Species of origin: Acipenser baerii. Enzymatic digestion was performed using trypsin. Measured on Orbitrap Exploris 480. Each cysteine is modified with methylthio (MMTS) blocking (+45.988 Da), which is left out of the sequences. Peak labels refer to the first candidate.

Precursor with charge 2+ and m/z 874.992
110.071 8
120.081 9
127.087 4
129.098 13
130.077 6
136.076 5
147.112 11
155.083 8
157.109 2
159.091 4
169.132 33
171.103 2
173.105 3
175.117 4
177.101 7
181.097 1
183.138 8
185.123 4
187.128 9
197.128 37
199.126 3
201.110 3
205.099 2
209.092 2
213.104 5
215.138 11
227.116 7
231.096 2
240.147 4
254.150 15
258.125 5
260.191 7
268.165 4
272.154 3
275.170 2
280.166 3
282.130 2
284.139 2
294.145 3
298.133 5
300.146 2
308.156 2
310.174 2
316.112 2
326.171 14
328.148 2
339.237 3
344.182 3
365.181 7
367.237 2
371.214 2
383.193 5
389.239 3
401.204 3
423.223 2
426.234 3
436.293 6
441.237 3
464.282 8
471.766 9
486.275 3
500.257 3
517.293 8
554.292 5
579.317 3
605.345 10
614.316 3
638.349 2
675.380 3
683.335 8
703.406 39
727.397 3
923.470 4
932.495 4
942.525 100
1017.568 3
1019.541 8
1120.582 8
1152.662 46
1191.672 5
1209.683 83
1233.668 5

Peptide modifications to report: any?
No modifications to list.

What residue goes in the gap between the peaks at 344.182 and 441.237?
Gap: 97.055 | Match: proline (P) | Residue mass: 97.053

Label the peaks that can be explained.
mz,ion
942.525,y(8)
1209.683,y(11)
1152.662,y(10)
703.406,y(13)(2+)
197.128,b(2)-H2O
254.150,internal-PVG
326.171,b(3)-H2O
215.138,b(2)
147.112,y(1)
605.345,y(11)(2+)
471.766,y(8)(2+)
155.083,internal-GP
683.335,internal-PNTLQE
517.293,y(4)
383.193,internal-EPVG
554.292,internal-PNTLQ
1191.672,y(11)-H2O
127.087,internal-GP-CO
268.165,internal-GPL
344.182,b(3)
441.237,b(4)
579.317,b(6)-H2O
389.239,y(3)
426.234,internal-LPNT
328.148,internal-TEP
367.237,internal-VGPL
423.223,b(4)-H2O
231.096,internal-TE

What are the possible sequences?
* LTEPVGPLPNTLQELK: 99%

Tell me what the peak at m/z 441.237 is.
The identity of the m/z 441.237 peak is b(4): the first 4 residues (LTEP), charge 1+.